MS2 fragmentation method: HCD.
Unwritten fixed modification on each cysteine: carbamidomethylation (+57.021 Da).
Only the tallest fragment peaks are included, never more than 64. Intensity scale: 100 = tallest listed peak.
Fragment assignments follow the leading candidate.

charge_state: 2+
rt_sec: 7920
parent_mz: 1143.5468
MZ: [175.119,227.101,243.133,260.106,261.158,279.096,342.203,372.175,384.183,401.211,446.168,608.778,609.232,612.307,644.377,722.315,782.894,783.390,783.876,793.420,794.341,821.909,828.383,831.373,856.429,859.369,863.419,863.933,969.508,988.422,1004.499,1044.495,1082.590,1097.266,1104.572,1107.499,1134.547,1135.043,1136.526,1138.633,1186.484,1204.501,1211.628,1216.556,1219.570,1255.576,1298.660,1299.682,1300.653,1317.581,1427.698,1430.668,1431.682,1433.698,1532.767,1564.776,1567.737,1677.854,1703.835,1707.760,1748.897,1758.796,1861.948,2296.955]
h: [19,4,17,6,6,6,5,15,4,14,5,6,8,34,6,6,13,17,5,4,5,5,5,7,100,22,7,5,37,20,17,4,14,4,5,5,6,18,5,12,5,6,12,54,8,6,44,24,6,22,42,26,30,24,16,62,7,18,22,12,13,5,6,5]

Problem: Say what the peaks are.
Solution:
175.119 → y1+
227.101 → internal PE
243.133 → internal EI
260.106 → internal MQ
279.096 → b2+
384.183 → y3-NH3+
401.211 → y3+
446.168 → internal DMQA
609.232 → b5+
612.307 → y5+
722.315 → b6+
782.894 → y13++
783.390 → y13++ isotope
831.373 → a7+
856.429 → y7+
859.369 → b7+
969.508 → y8+
988.422 → b8+
1004.499 → y17++
1082.590 → y9+
1134.547 → prec-H2O++
1135.043 → prec-NH3++
1186.484 → b10-H2O+
1204.501 → b10+
1211.628 → y10+
1298.660 → y11+
1317.581 → b11+
1427.698 → y12+
1430.668 → b12+
1431.682 → b12+ isotope
1564.776 → y13+
1677.854 → y14+
1748.897 → y15+

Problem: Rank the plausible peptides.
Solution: YDMQALHESEILPFPNPER
Probability correct: 0.99

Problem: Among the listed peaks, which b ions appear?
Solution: b2, b5, b6, b7, b8, b10, b11 and b12.

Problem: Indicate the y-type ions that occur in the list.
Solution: y1, y3, y5, y7, y8, y9, y10, y11, y12, y13, y14, y15 and y17.

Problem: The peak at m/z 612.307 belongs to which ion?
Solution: m/z 612.307 is assigned as y5+, that is, the last 5 residues (PNPER), charge 1+.

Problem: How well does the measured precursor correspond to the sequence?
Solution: Referenced to the computed m/z of 1143.5466, the error is +0.2 ppm.